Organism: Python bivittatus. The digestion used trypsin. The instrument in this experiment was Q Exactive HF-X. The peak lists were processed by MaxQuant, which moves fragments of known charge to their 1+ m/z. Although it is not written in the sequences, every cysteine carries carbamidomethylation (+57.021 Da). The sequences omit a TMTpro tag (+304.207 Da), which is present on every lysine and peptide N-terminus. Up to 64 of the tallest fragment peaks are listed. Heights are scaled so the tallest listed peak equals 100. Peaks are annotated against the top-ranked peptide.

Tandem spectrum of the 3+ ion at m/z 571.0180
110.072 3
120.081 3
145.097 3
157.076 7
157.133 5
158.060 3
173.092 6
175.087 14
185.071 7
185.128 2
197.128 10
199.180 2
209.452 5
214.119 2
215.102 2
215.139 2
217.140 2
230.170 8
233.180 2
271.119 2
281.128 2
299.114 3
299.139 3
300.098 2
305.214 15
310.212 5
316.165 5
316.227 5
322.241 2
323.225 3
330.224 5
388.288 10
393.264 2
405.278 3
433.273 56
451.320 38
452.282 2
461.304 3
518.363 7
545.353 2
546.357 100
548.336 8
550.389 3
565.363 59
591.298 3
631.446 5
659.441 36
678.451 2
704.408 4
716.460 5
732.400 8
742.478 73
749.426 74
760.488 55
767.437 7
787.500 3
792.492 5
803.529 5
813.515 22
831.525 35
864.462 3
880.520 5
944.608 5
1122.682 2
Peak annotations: 451.32: y1 +K | 565.36: y2 +N | 767.44: y3 +W(ox) | 880.52: y4 +L | 433.27: b1 +Q | 546.36: b2 +L | 659.44: b3 +I | 760.49: b4 +T | 831.53: b5 +A | 944.61: b6 +L | 548.34: y2-NH3 | 749.43: y3-H2O | 742.48: b4-H2O | 813.52: b5-H2O | 405.28: a1 | 518.36: a2 | 631.45: a3 | 803.53: a5 | 145.10: internal-TA-CO | 157.13: internal-AL-CO | 173.09: internal-TA | 185.13: internal-AL | 197.13: internal-IT-H2O | 215.14: internal-IT | 316.17: internal-LW(ox) | 305.21: whole tag
Possible peptides:
- QLITALW(ox)NK	90%
Precursor mass error: -0.2 ppm
Cleavages seen: 8 of 8
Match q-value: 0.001
Protein's organism: Python bivittatus
Stretches of unproven order: none